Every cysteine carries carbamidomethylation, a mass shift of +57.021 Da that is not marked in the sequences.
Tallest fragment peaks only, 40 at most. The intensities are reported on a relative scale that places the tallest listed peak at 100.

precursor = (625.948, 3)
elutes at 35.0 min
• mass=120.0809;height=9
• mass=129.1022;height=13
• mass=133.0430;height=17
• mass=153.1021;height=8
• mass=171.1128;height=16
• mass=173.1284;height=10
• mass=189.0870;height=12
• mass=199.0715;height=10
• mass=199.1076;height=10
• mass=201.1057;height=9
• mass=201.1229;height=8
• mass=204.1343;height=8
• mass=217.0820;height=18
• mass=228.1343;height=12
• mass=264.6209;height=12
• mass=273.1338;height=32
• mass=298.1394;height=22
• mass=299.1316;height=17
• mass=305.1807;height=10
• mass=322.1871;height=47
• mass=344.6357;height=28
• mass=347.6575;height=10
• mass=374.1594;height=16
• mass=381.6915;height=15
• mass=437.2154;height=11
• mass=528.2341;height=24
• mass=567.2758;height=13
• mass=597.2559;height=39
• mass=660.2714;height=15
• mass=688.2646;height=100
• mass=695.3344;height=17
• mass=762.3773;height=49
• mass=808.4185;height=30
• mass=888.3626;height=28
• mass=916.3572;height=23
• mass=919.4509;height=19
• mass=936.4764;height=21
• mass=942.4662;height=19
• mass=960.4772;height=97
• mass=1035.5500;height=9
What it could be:
1. RGCPGCPMPTPLDDFR: 0.90
Explained intensity: 65%
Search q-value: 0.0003
Observed mass: 1874.822 Da
Interpreted peaks: 120.0809 [immonium F], 133.0430 [immonium C(cam)], 171.1128 [int. PT-CO], 199.1076 [int. PT], 264.6209 [b(5)++], 322.1871 [y(2)], 344.6357 [b(6)++], 374.1594 [b(3)], 381.6915 [y(6)++], 437.2154 [y(3)], 528.2341 [b(5)], 597.2559 [b(11)-H2O++], 660.2714 [a(6)], 688.2646 [b(6)], 762.3773 [y(6)], 888.3626 [a(8)], 916.3572 [b(8)], 942.4662 [y(8)-H2O], 960.4772 [y(8)]

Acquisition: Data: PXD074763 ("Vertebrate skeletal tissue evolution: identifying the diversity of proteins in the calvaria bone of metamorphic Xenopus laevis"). Sample: Xenopus laevis. Conditions of this sample: material: calvaria bone (frontoparietal); time: stage NF60 (metamorphic tadpole). enzyme=trypsin. Spectra were recorded on Q Exactive HF-X using HCD fragmentation.